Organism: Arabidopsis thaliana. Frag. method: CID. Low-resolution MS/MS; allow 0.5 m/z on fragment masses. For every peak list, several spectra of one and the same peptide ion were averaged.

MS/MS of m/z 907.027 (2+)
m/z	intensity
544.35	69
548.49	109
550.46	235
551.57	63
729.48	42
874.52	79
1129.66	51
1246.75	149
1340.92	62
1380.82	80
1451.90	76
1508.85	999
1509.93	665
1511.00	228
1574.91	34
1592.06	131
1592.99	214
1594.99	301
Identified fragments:
* 550.46 = y2
* 551.57 = y2 13C
* 1246.75 = b10-NH3
* 1451.90 = y11
First choice: (itraq8)-GLC(cam)GGINSTVVK(itraq8) (prob. 60%)